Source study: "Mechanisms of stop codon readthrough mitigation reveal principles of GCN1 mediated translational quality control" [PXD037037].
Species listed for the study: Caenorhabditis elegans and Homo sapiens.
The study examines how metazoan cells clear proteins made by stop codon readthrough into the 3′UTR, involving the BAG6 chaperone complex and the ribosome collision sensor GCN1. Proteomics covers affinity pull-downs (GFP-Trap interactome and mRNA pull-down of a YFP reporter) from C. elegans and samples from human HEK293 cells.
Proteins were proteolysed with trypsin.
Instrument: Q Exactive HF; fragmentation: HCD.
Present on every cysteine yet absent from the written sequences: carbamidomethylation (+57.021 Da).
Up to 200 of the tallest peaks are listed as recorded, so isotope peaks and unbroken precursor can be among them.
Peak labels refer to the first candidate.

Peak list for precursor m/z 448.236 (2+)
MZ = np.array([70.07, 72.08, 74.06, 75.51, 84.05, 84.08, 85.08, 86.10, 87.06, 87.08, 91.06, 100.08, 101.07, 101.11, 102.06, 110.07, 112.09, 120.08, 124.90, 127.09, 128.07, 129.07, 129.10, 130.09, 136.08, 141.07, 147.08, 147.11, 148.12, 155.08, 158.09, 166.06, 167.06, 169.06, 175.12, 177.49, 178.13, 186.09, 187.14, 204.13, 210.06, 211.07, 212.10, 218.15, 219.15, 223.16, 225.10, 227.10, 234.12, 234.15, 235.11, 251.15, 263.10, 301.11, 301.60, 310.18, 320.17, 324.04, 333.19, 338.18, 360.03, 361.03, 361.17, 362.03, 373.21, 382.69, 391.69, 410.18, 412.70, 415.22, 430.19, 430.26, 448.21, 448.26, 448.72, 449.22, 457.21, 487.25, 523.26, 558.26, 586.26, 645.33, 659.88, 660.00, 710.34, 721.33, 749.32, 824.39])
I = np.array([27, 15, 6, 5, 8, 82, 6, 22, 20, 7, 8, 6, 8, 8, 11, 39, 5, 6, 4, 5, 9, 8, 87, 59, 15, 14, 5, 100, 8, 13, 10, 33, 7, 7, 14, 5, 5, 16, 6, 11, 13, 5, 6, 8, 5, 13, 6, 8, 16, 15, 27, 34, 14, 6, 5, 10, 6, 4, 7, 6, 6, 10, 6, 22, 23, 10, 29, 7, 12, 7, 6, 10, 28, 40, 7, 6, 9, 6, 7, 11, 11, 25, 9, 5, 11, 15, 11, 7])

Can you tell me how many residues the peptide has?
8 residues in total.

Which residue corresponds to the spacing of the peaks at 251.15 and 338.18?
They sit 87.03 apart, and that matches serine (S) (residue mass 87.03).

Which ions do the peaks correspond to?
147.11: y1 +K; 373.21: y3 +PE; 487.25: y4 +N; 645.33: y6 +SA; 391.69: y7^2 +H; 251.15: b2 +LH; 338.18: b3 +S; 523.26: b5 +AN; 129.10: y1-18; 130.09: y1-17; 382.69: y7-18^2; 320.17: b3-18; 223.16: a2; 410.18: int HSAN; 70.07: P immonium; 84.05: E-18 immonium; 84.08: K-17 immonium; 86.10: L/I immonium; 87.06: N immonium; 101.11: K immonium; 102.06: E immonium; 110.07: H immonium; 85.08: K-17 immonium M+1; 148.12: y1 M+1

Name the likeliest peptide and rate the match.
#1 LHSANPEK (confidence 95%)